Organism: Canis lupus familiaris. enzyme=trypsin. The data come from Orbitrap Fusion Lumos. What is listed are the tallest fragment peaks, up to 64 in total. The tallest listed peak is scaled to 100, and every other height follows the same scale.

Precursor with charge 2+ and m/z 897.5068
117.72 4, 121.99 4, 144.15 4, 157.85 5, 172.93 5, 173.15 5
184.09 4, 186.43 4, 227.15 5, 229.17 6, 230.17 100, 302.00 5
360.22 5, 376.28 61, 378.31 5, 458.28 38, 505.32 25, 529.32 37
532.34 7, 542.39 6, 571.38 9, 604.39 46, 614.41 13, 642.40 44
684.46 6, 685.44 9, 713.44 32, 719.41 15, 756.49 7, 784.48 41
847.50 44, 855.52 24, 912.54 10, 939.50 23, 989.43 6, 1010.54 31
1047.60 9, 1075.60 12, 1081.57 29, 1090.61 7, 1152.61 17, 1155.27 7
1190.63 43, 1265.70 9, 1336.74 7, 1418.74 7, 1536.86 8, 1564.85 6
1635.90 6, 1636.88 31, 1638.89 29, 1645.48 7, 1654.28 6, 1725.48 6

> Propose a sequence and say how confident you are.
(tmt)-K(succ)ALAAAGYDVEK(tmt) (prob. 0.90)

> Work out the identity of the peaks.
{"230.17": "intact tag", "376.28": "y1", "604.39": "y3", "642.40": "b3", "1190.63": "b9", "784.48": "b5", "458.28": "b1", "529.32": "b2", "713.44": "b4", "1010.54": "y7", "1081.57": "y8", "505.32": "y2", "855.52": "b6", "939.50": "y6", "1152.61": "y9", "719.41": "y4", "614.41": "a3", "1075.60": "b8", "912.54": "b7", "1265.70": "y10", "1047.60": "a8", "685.44": "a4", "1336.74": "y11", "1418.74": "b11"}

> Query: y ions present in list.
y1, y2, y3, y4, y6, y7, y8, y9, y10 and y11.

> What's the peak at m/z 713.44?
m/z 713.44, ion b4, the first 4 residues (KALA), charge 1+.